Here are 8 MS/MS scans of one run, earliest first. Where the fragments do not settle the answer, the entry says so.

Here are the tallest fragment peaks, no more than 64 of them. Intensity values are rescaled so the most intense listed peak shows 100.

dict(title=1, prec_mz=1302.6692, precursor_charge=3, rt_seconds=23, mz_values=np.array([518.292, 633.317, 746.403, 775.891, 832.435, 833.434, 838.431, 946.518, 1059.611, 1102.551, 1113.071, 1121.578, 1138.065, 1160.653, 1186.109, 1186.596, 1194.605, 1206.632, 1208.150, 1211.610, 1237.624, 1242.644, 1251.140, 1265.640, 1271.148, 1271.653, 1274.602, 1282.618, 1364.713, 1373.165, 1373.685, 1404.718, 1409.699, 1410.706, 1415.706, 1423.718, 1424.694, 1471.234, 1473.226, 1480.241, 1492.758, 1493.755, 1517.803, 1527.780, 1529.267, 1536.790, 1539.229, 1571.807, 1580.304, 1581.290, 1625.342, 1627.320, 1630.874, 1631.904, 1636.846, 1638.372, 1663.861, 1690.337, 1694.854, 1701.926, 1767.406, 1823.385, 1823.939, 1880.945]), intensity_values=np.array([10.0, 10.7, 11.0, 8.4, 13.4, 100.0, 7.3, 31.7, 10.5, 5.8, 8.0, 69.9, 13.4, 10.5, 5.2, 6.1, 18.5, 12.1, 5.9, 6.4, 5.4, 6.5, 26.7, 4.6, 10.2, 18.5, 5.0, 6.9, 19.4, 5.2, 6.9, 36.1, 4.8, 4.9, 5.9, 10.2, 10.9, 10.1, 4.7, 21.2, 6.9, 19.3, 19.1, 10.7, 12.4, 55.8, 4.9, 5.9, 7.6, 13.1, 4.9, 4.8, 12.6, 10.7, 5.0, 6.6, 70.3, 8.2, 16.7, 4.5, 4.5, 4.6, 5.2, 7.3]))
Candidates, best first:
1) AIENVEGPIRDAVEGLPAEDQALIDETLISLDGSLNK isolated at M+1 (99%)
Assignments: 518.292: y5+ | 633.317: y6+ | 746.403: y7+ | 833.434: y8+ | 946.518: y9+ | 1059.611: y10+ | 1160.653: y11+ | 1404.718: y13+ | 1517.803: y14+ | 1630.874: y15+ | 1701.926: y16+ | 1121.578: y21++ | 1206.632: y23++ | 1271.148: y24++ | 1625.342: y31++ | 1194.605: b11+ | 1265.640: b12+ | 1364.713: b13+ | 1493.755: b14+ | 775.891: b15++ | 1663.861: b16+ | 832.435: b16++ | 1102.551: b21++ | 1138.065: b22++ | 1251.140: b24++ | 1373.165: b26++ | 1423.718: b27++ | 1480.241: b28++ | 1536.790: b29++ | 1580.304: b30++ | 1636.846: b31++ | 1113.071: y21-NH3++ | 1242.644: b24-NH3++ | 1471.234: b28-H2O++ | 1527.780: b29-H2O++ | 1571.807: b30-NH3++ | 1271.653: y24++ isotope

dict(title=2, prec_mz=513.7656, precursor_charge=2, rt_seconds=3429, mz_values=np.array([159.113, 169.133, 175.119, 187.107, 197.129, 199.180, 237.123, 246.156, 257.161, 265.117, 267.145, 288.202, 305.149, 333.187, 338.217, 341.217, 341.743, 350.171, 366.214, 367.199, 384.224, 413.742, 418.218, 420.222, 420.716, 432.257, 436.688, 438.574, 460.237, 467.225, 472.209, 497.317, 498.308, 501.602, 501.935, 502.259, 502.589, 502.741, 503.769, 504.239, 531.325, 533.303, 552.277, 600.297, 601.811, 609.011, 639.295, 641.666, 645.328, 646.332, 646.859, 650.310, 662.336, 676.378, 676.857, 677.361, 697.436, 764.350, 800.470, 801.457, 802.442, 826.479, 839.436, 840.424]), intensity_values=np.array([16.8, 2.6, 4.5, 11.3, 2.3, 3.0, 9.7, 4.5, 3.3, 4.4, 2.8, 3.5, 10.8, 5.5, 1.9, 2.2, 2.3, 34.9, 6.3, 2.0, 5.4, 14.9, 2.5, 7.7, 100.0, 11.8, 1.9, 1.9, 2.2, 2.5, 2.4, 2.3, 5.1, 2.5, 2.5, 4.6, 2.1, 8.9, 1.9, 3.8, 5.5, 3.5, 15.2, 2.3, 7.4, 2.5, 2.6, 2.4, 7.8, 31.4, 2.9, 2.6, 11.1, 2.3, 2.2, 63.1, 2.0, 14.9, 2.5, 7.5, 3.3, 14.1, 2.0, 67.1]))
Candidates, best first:
1) SVYPYQ[Deamidated]IR (85%)
Assignments: 175.119: y1+ | 288.202: y2+ | 677.361: y5+ | 840.424: y6+ | 420.716: y6++ | 187.107: b2+ | 350.171: b3+ | 159.113: a2+

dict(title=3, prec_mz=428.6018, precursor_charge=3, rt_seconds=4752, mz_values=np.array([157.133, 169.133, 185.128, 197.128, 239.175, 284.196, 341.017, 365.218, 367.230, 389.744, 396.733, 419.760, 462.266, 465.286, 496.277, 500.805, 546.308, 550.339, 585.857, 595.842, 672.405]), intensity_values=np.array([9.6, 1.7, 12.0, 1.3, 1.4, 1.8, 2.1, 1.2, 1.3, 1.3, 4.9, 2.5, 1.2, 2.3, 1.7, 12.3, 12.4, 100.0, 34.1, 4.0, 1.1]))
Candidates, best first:
1) LAVAAVIEELKK (90%)
Assignments: 465.286: y8++ | 500.805: y9++ | 550.339: y10++ | 367.230: y10+++ | 585.857: y11++ | 185.128: b2+ | 284.196: b3+ | 157.133: a2+

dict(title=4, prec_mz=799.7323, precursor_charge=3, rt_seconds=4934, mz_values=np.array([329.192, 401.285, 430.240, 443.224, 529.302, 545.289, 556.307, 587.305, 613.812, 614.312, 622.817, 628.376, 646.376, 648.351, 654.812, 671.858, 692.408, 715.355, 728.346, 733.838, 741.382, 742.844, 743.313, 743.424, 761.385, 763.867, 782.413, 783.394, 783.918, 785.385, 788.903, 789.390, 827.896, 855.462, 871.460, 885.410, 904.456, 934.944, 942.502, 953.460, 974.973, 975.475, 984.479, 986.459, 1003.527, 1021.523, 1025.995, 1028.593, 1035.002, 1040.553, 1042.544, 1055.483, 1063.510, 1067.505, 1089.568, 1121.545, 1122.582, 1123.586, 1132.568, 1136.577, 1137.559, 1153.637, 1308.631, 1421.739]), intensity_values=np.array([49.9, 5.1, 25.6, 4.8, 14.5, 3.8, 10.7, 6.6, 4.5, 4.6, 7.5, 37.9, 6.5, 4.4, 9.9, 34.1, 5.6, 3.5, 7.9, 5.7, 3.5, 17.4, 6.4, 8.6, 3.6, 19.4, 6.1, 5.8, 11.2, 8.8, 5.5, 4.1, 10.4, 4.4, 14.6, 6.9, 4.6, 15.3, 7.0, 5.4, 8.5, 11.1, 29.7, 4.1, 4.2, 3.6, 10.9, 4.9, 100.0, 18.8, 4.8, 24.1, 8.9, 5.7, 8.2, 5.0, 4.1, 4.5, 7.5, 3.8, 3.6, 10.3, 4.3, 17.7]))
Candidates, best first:
1) AN[Deamidated]IHSMETGIPGVFAAGDVVTGPR (75%)
Assignments: 329.192: y3+ | 430.240: y4+ | 628.376: y6+ | 871.460: y9+ | 942.502: y10+ | 1089.568: y11+ | 545.289: y11++ | 671.858: y14++ | 1055.483: b10+ | 1308.631: b13+ | 654.812: b13++ | 728.346: b14++ | 763.867: b15++ | 827.896: b17++ | 885.410: b18++ | 934.944: b19++ | 984.479: b20++ | 1035.002: b21++ | 1063.510: b22++ | 782.413: y8-H2O+ | 783.394: y8-NH3+ | 975.475: b20-H2O++ | 1025.995: b21-H2O++

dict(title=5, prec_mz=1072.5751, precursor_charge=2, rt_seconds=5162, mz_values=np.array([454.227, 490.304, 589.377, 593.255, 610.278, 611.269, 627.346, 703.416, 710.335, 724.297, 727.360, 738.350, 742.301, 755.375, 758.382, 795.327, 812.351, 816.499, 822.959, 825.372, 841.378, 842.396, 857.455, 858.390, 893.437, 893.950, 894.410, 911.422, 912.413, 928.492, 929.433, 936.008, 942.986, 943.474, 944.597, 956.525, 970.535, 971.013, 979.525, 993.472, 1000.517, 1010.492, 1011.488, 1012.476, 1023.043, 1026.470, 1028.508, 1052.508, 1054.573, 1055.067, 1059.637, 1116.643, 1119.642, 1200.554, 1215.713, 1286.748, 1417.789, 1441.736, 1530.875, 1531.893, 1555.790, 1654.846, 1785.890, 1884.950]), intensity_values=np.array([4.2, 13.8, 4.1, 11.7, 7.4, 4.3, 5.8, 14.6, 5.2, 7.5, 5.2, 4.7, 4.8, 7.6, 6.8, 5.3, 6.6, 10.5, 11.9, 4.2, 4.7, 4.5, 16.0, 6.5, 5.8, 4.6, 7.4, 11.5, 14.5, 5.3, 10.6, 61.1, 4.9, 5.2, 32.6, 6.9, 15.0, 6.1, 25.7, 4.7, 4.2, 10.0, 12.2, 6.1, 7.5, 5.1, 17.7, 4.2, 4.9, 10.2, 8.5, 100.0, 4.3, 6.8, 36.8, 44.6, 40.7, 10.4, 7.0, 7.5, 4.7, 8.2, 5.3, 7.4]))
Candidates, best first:
1) VSSPQ[Deamidated]NLMAVGDKINVMVLK (95%)
Assignments: 490.304: y4+ | 589.377: y5+ | 703.416: y6+ | 816.499: y7+ | 944.597: y8+ | 1116.643: y10+ | 1215.713: y11+ | 1286.748: y12+ | 1417.789: y13+ | 1530.875: y14+ | 822.959: y15++ | 936.008: y17++ | 979.525: y18++ | 1023.043: y19++ | 727.360: b7+ | 929.433: b9+ | 1028.508: b10+ | 1200.554: b12+ | 1441.736: b14+ | 1555.790: b15+ | 1654.846: b16+ | 1785.890: b17+ | 893.437: b17++ | 1884.950: b18+ | 942.986: b18++ | 971.013: y18-NH3++ | 710.335: b7-NH3+ | 841.378: b8-NH3+ | 911.422: b9-H2O+ | 912.413: b9-NH3+ | 1010.492: b10-H2O+ | 1011.488: b10-NH3+ | 1000.517: a10+ | 454.227: int PQ[Deamidated]NL

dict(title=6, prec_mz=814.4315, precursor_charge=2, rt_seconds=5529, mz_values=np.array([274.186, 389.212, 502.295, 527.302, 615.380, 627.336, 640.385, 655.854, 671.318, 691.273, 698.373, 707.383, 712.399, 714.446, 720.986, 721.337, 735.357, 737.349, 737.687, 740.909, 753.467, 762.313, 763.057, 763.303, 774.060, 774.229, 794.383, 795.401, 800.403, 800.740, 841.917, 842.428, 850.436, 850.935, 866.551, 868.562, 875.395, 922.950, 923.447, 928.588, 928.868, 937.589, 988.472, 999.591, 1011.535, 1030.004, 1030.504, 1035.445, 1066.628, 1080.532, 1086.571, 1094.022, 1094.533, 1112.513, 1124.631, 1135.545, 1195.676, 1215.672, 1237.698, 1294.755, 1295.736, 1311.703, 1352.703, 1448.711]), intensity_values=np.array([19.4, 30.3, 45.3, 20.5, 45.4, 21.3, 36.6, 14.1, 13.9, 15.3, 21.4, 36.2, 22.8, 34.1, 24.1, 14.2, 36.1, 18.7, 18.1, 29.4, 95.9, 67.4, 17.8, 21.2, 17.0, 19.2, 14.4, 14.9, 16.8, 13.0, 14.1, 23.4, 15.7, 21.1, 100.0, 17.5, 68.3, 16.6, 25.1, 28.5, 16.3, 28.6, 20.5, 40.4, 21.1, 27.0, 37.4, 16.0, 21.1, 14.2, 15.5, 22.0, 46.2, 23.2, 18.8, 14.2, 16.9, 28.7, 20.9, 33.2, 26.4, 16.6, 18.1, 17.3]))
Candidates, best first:
1) MGKPILIIAEEVEGE (99%)
Assignments: 691.273: y6+ | 762.313: y7+ | 875.395: y8+ | 988.472: y9+ | 1311.703: y12+ | 527.302: b5+ | 640.385: b6+ | 753.467: b7+ | 866.551: b8+ | 937.589: b9+ | 1066.628: b10+ | 1195.676: b11+ | 1294.755: b12+ | 712.399: b13++ | 740.909: b14++

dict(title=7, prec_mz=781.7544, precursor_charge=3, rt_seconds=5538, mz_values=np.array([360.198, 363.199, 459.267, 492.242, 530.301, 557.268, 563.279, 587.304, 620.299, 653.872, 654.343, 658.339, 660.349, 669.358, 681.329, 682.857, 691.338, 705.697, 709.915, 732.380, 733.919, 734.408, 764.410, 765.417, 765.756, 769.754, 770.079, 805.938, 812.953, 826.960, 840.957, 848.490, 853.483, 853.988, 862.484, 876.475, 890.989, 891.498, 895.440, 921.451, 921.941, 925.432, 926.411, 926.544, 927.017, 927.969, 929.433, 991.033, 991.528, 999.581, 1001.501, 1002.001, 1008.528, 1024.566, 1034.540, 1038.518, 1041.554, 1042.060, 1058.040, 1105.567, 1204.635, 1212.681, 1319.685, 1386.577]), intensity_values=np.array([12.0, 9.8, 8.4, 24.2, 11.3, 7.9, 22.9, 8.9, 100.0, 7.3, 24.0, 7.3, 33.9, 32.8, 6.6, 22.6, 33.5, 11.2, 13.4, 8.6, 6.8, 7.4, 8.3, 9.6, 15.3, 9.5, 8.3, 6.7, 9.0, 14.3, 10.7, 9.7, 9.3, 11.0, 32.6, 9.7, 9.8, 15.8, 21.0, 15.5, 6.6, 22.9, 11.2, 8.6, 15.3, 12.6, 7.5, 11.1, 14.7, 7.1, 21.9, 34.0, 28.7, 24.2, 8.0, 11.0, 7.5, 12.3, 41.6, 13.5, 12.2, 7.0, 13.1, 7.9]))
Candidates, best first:
1) LEKPSQ[Deamidated]LAGVPLALFSAGAETSR (80%)
Assignments: 363.199: y3+ | 492.242: y4+ | 563.279: y5+ | 620.299: y6+ | 691.338: y7+ | 925.432: y9+ | 1038.518: y10+ | 1319.685: y13+ | 660.349: y13++ | 1024.566: b10+ | 709.915: b14++ | 826.960: b16++ | 862.484: b17++ | 890.989: b18++ | 991.033: b20++ | 1041.554: b21++ | 1204.635: y12-H2O+ | 1042.060: y21-H2O++ | 853.483: b17-H2O++ | 853.988: b17-H2O++ isotope | 891.498: b18++ isotope | 991.528: b20++ isotope

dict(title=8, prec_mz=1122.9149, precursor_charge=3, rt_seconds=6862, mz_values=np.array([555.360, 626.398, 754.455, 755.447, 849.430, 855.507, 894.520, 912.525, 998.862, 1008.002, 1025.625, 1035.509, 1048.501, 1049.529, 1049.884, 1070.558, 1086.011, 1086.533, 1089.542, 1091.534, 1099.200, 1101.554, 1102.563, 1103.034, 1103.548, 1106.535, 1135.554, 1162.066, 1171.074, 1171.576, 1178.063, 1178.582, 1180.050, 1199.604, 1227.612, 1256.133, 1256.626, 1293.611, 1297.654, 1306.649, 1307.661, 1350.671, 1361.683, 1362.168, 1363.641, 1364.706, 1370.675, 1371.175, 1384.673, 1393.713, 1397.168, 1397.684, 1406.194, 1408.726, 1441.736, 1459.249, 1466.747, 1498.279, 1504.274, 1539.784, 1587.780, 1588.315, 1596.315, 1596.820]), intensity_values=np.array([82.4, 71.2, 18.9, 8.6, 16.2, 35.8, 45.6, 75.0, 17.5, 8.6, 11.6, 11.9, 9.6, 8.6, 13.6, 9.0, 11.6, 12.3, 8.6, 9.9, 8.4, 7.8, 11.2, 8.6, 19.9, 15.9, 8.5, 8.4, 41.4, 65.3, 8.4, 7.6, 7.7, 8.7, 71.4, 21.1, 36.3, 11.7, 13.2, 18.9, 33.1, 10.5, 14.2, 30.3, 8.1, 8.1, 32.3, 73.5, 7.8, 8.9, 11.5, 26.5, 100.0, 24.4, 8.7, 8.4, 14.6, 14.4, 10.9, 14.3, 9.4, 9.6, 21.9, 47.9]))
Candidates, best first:
1) ILMFNVESQDELDHISEVAVALGTQAPVALR isolated at M+1 (90%)
Assignments: 555.360: y5+ | 626.398: y6+ | 754.455: y7+ | 855.507: y8+ | 912.525: y9+ | 1086.011: b19++ | 1135.554: b20++ | 1171.074: b21++ | 1227.612: b22++ | 1256.133: b23++ | 1306.649: b24++ | 1370.675: b25++ | 1406.194: b26++ | 1539.784: b29++ | 1596.315: b30++ | 894.520: y9-H2O+ | 1162.066: b21-H2O++ | 1297.654: b24-H2O++ | 1361.683: b25-H2O++ | 1362.168: b25-NH3++ | 1397.684: b26-NH3++ | 1171.576: b21++ isotope | 1256.626: b23++ isotope | 1371.175: b25++ isotope | 1596.820: b30++ isotope

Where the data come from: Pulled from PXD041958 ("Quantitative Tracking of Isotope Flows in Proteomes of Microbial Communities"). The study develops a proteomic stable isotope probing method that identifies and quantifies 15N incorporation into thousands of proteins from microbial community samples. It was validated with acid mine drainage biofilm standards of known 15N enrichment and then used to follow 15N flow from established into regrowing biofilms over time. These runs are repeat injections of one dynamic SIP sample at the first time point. Conditions of this sample: organism: acid mine drainage microbial community; material: biofilm; time: time point 0; setting: laboratory bioreactor, 40 °C, aerobic. The protease here was trypsin. The instrument in this experiment was LTQ Orbitrap Velos; ions were fragmented by CID.